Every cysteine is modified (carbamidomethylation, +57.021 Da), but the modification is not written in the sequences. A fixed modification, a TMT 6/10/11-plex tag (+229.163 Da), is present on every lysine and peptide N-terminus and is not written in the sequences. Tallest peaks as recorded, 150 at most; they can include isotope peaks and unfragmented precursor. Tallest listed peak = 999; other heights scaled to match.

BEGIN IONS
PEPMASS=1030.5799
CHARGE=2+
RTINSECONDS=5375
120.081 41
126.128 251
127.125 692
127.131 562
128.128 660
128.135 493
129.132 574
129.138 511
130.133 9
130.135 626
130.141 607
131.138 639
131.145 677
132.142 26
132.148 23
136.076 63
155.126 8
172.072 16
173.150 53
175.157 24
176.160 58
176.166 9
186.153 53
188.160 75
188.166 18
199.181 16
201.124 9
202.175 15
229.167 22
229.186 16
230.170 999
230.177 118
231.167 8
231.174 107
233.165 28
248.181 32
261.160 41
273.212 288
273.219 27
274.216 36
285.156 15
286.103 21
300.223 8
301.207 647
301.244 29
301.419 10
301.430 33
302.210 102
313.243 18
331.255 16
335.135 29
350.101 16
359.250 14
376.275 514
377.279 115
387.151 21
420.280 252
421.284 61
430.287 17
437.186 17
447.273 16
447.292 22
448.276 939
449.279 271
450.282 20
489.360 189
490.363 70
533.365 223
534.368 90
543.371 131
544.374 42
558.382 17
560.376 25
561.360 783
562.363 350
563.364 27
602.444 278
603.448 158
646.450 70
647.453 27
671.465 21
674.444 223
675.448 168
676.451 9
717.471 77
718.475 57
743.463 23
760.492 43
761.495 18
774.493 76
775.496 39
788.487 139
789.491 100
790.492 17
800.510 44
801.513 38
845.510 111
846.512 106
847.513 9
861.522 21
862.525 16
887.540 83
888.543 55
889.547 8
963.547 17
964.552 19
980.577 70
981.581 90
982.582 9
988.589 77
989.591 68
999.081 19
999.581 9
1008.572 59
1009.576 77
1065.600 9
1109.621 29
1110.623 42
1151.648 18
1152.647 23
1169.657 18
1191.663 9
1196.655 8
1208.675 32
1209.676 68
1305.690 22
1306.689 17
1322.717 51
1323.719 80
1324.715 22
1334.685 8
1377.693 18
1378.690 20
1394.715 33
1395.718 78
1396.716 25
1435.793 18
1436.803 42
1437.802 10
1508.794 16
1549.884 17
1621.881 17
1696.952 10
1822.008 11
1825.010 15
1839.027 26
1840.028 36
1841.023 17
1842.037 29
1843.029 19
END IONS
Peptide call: AFLINGYTSM(ox)DLLK 0.99
PTMs: oxidation on M10; Molecular formula: C89[13C]8H156N18[15N]2O26S; Explained intensity: 88%; Backbone bonds with an ion: 13 of 13; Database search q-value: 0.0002; From protein: Ankyrin repeat and sterile alpha motif domain-containing protein 1B (Anks1b, Q8BIZ1); Location: 903-916; Neutral mass: 2059.145 Da; Stretches of unproven order: none
Peak assignments: y1 = 376.275, y2 = 489.360, y3 = 602.444, y4 = 717.471, b1 = 301.207, b2 = 448.276, b3 = 561.360, b4 = 674.444, b5 = 788.487, b6 = 845.510, b7 = 1008.572, b8 = 1109.621, b9 = 1196.655, y1-NH3 = 359.250, y5-CH4SO = 800.510, y6-CH4SO = 887.540, y7-CH4SO = 988.589, y8-CH4SO = 1151.648, y9-CH4SO = 1208.675, y10-CH4SO = 1322.717, y11-CH4SO = 1435.793, b11-CH4SO = 1394.715, a1 = 273.212, a2 = 420.280, a3 = 533.365, a4 = 646.450, a5 = 760.492, a7 = 980.577, int. NG = 172.072, int. FL-CO = 233.165, int. FL = 261.160, int. ING = 285.156, int. NGY = 335.135, int. SM(ox)D = 350.101, imm. F = 120.081, imm. Y = 136.076, tag ion = 230.170, tag reporter = 126.128, tag reporter = 127.125, tag reporter = 127.131, tag reporter = 128.128, tag reporter = 128.135, tag reporter = 129.132, tag reporter = 129.138, tag reporter = 130.133, tag reporter = 130.135, tag reporter = 130.141, tag reporter = 131.138, tag reporter = 131.145, tag reporter M+1 = 132.142, tag reporter M+1 = 132.148, tag ion M+1 = 231.174, a1 M+1 = 274.216, y1 M+1 = 377.279, a2 M+1 = 421.284, b2 M+1 = 449.279, b2 M+2 = 450.282, y2 M+1 = 490.363, a3 M+1 = 534.368, b3 M+1 = 562.363, b3 M+2 = 563.364, y3 M+1 = 603.448, a4 M+1 = 647.453, b4 M+1 = 675.448, b4 M+2 = 676.451, y4 M+1 = 718.475, a5 M+1 = 761.495, b5 M+1 = 789.491, b5 M+2 = 790.492, y5-CH4SO M+1 = 801.513, b6 M+1 = 846.512, b6 M+2 = 847.513, y6-CH4SO M+1 = 888.543, y6-CH4SO M+2 = 889.547, y7-CH4SO M+1 = 989.591, y8-CH4SO M+1 = 1152.647, y10-CH4SO M+1 = 1323.719, y10-CH4SO M+2 = 1324.715

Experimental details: The sample derives from Mus musculus. Conditions of this sample: run type: fraction series; material: hippocampus; time: 12 months of age; extract: RIPA-insoluble fraction (8 M urea, 2% SDS); tmt mix: wild type and N40K transgenic; fraction: 36. Protease: trypsin. Peptides were fragmented with HCD and the spectra were recorded on Q Exactive HF.